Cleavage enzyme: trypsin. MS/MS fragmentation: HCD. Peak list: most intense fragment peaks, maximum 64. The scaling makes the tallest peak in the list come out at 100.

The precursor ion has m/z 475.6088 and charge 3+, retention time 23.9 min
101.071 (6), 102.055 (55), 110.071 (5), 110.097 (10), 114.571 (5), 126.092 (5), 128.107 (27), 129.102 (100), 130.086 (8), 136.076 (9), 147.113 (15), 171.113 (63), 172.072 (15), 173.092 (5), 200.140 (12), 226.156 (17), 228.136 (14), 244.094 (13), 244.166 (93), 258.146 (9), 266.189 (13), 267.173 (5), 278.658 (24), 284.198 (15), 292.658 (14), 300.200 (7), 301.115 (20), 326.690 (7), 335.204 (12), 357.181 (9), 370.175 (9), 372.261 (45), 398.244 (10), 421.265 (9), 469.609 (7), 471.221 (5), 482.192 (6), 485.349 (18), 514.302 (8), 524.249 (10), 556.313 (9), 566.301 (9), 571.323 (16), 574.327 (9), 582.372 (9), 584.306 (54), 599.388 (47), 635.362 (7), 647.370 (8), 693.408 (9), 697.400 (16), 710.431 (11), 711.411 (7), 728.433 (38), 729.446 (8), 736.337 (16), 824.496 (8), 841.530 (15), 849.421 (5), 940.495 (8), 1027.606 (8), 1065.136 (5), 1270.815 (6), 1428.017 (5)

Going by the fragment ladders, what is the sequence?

The precursor at m/z 475.6088 with charge 3+ has a neutral mass of 1423.805 Da.

y fragments, read from the C-terminus, starting with one water and one proton (19.018):
y1 147.113: +128.095 = K
y2 244.166: +97.053 = P
y3 372.261: +128.095 = K
y4 485.349: +113.088 = L/I
y5 599.388: +114.039 = N
y6 728.433: +129.045 = E
y7 841.530: +113.097 = L/I
The gap from the last y ion to the whole peptide (MH+) is 583.28, which corresponds to a gap, not read here

Here is the b series, read from the N-terminus and starting from a proton (1.007):
b(n) 284.198: +283.191 = a gap, not read here
b(n) 398.244: +114.046 = N
b(n) 584.306: +186.062 = maybe W, or A + D, or E + G; order not shown
b(n) 697.400: +113.094 = L/I
b(n) 940.495: +243.095 = maybe D + Q, or E + N, or G + W; order not shown

The steps fix (283.191 Da)N(186.062 Da)LENLKPK, where a mass stands for residues that they leave open. L = Leu or Ile.

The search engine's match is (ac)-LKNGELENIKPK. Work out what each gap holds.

283.191: (ac)-LK, 283.190 by calculation
186.062: GE, 186.064 by calculation
The peptide's calculated mass is 1423.803 Da.

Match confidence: 0.99
Interpreted peaks: 102.055 (Imm-E), 128.107 (a1), 129.102 (y1-H2O), 130.086 (y1-NH3), 147.113 (y1), 172.072 (internal NG), 226.156 (y2-H2O), 228.136 (b4++), 244.094 (internal EN), 244.166 (y2), 266.189 (b2-H2O), 267.173 (b2-NH3), 284.198 (b2), 292.658 (b5++), 300.200 (y5++), 301.115 (internal NGE), 357.181 (internal LEN), 372.261 (y3), 398.244 (b3), 421.265 (y7++), 469.609 (precursor-H2O+++), 485.349 (y4), 514.302 (y9++), 556.313 (a5), 566.301 (b5-H2O), 571.323 (y10++), 582.372 (y5-NH3), 584.306 (b5), 599.388 (y5), 635.362 (y11++), 697.400 (b6), 710.431 (y6-H2O), 711.411 (y6-NH3), 728.433 (y6), 824.496 (y7-NH3), 841.530 (y7), 940.495 (b8)